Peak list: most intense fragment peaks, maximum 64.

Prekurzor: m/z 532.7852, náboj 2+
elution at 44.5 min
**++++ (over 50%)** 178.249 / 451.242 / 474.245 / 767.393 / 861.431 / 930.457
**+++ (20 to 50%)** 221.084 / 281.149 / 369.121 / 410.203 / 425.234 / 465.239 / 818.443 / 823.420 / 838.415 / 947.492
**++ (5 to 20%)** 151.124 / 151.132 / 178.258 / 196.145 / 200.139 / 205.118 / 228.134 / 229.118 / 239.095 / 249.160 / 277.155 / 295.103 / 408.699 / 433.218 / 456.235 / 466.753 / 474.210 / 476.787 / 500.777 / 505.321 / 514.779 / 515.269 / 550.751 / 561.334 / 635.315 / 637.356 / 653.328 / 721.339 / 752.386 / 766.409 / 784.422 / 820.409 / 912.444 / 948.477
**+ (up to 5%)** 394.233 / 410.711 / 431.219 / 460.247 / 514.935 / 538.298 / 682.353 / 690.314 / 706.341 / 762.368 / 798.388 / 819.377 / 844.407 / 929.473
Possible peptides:
- QLADKDLYV: 99%
Explained intensity: 37% | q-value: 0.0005 | Source protein: Outer dense fiber protein 2 (ODF2, Q5BJF6) | Measured neutral mass: 1063.556 Da | Residues whose order the peaks leave open: Q1-L2, K5-D6
Labelled peaks: y2+ = 281.149, y3+ = 394.233, y5+ = 637.356, y6+ = 752.386, y7+ = 823.420, b7+ = 784.422, b8+ = 947.492, b8++ = 474.245, y8-NH3++ = 460.247, b4-H2O+ = 410.203, b5-H2O+ = 538.298, b6-H2O+ = 653.328, b7-H2O+ = 766.409, b7-NH3+ = 767.393, b8-H2O+ = 929.473, b8-NH3+ = 930.457, b8-H2O++ = 465.239

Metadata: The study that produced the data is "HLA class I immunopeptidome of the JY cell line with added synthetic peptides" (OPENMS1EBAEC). The sample is from Homo sapiens. Recorded for this sample: strain: JY cell line. Protease: none. Fragmentation: CID.